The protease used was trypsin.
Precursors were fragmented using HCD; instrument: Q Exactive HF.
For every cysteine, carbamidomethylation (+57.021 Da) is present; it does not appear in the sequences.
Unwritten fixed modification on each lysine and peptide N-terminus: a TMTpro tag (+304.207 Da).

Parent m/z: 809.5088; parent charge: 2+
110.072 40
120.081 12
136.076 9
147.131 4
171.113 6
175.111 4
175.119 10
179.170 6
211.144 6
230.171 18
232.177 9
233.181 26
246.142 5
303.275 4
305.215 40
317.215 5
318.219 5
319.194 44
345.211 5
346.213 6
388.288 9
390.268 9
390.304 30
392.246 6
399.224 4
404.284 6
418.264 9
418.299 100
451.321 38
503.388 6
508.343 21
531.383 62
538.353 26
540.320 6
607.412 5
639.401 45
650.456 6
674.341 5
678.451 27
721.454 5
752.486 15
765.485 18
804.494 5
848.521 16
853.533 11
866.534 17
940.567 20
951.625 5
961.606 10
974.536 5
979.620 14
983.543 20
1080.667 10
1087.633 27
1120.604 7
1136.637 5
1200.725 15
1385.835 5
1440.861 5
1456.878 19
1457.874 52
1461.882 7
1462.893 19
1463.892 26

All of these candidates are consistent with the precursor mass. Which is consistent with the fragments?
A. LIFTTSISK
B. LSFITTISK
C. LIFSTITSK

C
Matches (b and y ions) = 9 for A, 9 for B and 15 for C.

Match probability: 99%
Fragment assignments: [(120.08, "immonium F"), (305.22, "intact tag"), (390.30, "a1"), (418.26, "y5-H2O++"), (418.30, "b1"), (451.32, "y1"), (503.39, "a2"), (531.38, "b2"), (538.35, "y2"), (639.40, "y3"), (650.46, "a3"), (678.45, "b3"), (752.49, "y4"), (765.49, "b4"), (848.52, "b5-H2O"), (853.53, "y5"), (866.53, "b5"), (940.57, "y6"), (951.63, "a6"), (961.61, "b6-H2O"), (979.62, "b6"), (1080.67, "b7"), (1087.63, "y7"), (1200.73, "y8")]